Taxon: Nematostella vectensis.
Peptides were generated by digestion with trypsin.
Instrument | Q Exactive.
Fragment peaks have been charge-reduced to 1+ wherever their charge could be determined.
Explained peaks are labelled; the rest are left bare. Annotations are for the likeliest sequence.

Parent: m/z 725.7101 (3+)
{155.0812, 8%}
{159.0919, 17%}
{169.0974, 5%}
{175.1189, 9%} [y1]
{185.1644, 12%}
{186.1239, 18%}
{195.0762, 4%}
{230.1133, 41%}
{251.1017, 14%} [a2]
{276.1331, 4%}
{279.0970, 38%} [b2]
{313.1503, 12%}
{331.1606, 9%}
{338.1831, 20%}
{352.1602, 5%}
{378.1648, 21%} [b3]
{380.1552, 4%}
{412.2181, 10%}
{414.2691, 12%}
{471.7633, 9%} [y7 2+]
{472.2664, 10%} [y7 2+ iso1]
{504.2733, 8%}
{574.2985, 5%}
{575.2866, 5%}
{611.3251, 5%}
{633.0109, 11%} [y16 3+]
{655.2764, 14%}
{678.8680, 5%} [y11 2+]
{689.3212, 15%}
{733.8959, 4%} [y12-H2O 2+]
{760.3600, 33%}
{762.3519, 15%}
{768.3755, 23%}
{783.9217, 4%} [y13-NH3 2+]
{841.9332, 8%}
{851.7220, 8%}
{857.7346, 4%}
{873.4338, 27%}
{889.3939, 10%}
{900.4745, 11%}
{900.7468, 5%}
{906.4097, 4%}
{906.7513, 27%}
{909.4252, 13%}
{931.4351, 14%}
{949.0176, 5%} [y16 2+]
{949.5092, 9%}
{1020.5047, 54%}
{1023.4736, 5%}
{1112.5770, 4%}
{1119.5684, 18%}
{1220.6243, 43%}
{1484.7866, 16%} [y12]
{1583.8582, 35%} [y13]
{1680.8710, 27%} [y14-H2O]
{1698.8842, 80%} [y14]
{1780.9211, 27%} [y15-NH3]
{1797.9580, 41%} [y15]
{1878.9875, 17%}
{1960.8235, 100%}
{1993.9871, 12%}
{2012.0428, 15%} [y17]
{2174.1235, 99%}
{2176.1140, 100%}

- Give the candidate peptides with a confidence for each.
  1. YDVVDVQVISDRETQRPR: secure